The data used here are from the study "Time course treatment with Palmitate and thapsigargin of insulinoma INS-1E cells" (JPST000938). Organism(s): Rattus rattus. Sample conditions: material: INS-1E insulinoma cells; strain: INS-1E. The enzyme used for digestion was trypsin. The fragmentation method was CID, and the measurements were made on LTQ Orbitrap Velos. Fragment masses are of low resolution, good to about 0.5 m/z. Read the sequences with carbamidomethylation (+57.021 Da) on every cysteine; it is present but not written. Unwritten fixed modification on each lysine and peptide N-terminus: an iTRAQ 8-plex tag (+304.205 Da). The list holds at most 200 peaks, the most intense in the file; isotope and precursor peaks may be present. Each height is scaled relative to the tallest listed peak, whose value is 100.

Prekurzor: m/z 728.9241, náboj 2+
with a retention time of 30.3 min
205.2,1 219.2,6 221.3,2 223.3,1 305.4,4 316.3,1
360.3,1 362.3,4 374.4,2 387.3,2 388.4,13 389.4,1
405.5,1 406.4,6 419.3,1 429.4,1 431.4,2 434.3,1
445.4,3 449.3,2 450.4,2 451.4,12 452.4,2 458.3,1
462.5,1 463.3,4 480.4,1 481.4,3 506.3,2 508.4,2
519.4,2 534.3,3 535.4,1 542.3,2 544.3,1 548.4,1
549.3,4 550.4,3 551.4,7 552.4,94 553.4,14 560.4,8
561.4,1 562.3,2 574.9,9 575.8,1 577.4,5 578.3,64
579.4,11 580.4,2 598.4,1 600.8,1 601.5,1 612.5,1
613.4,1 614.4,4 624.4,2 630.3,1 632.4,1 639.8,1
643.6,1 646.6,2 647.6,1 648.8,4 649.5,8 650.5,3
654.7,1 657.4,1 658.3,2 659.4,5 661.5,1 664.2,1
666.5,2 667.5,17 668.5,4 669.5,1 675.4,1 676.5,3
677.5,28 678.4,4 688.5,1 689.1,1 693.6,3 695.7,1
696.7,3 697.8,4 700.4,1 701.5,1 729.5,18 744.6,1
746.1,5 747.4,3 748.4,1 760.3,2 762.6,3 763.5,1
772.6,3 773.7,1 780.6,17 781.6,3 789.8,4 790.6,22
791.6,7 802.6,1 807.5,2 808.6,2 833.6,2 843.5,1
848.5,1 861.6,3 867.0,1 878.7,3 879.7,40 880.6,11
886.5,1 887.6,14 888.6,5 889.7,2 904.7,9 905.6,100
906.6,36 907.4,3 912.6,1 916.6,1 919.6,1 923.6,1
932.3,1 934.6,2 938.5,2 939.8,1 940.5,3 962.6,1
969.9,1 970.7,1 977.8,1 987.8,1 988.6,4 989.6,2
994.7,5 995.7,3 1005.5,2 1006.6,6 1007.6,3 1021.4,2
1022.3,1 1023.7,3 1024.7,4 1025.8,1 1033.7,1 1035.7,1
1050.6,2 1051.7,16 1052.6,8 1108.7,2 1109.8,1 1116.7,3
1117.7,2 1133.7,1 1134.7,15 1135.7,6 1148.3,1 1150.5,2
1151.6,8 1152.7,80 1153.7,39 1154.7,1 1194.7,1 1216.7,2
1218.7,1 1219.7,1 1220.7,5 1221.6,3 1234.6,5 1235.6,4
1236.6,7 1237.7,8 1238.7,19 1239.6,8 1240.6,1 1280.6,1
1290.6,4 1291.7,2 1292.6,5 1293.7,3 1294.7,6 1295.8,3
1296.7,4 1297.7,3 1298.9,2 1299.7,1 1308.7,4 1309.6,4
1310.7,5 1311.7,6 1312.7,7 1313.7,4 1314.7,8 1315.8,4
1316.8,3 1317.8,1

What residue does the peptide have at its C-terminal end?
Lysine (K)

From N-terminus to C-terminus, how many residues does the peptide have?
8 residues long.

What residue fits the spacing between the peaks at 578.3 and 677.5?
The step is 99.2; valine (V) has residue mass 99.1 and matches it.

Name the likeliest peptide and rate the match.
- TGDVIDTK (0.99)

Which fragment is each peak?
b1 406.4
b2-18 445.4
y1 451.4
y1 iso1 452.4
b2 463.3
y2 552.4
y2 iso1 553.4
b3-18 560.4
b3-18 iso1 561.4
b3 578.3
b3 iso1 579.4
y3 667.5
y3 iso1 668.5
b4 677.5
b4 iso1 678.4
b5-18 772.6
b5-18 iso1 773.7
y4 780.6
y4 iso1 781.6
b5 790.6
b5 iso1 791.6
y5-18 861.6
y5 879.7
y5 iso1 880.6
b6-18 887.6
b6-18 iso1 888.6
b6 905.6
b6 iso1 906.6
b7-18 988.6
b7-18 iso1 989.6
y6 994.7
y6 iso1 995.7
b7 1006.6
b7 iso1 1007.6
y7 1051.7
y7 iso1 1052.6